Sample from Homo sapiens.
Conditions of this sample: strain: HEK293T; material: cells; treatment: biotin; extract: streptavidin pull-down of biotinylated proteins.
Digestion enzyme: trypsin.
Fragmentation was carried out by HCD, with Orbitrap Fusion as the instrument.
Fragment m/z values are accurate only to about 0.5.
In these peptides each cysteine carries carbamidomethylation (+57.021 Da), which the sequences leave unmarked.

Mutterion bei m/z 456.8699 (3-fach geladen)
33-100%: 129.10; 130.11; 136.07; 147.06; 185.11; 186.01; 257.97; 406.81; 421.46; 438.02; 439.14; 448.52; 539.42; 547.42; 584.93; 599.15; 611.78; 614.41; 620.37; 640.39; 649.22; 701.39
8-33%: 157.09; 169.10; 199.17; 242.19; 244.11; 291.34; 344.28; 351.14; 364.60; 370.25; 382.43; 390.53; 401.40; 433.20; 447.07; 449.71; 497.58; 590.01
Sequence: EETETM[Oxidation]ENLTR
Estimated probability: 0.40
Competing matches: AECWSQKMSNK (prob. 0.10)
The evidence is split between these peptides.
Precursor neutral mass: 1367.588 Da
Ions assigned for the leading candidate: 390.53 = y6^2, 620.37 = y10^2, 590.01 = b5, 547.42 = b9^2, 157.09 = y1-H2O